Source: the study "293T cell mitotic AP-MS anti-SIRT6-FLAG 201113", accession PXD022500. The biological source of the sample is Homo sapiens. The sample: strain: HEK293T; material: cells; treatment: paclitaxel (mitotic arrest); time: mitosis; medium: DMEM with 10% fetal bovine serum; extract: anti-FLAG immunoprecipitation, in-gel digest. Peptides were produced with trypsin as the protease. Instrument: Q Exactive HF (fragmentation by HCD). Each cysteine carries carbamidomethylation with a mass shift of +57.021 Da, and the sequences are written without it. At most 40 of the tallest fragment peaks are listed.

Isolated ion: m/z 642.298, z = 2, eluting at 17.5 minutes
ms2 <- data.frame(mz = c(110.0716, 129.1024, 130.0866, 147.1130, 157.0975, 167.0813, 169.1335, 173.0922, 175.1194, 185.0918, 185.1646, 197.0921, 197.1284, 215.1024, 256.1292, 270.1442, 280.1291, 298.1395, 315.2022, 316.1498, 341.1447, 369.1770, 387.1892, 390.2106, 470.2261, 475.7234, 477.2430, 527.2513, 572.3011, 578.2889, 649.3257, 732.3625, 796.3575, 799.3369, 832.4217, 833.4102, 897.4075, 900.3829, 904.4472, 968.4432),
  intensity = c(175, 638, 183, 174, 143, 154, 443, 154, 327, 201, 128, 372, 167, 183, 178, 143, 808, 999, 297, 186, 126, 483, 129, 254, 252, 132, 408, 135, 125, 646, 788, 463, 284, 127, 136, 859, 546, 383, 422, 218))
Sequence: (ac)-ATTATM(ox)ATSGSAR (confidence 0.99)
Mods: acetylation on the N-terminus and oxidation on M6; Formula: C49H86N16O22S; Intensity explained: 63%; Bond coverage: 9 of 12; Source protein: Eukaryotic initiation factor 4A-III (EIF4A3, P38919); Neutral mass: 1282.581 Da; Residues whose order the peaks leave open: A1-T2, G10-A12
Ion assignments: {"internal-TA": 173.09, "y_1": 175.12, "b_2-H2O": 197.09, "b_2": 215.10, "b_3-H2O": 298.14, "b_3": 316.15, "b_4-H2O": 369.18, "b_4": 387.19, "y_4": 390.21, "b_5-H2O": 470.23, "y_10-H2O++": 475.72, "y_5": 477.24, "y_6": 578.29, "y_7": 649.33, "y_8-CH4SO": 732.36, "y_8": 796.36, "y_9-CH4SO": 833.41, "y_9": 897.41, "y_10-CH4SO": 904.45, "y_10": 968.44}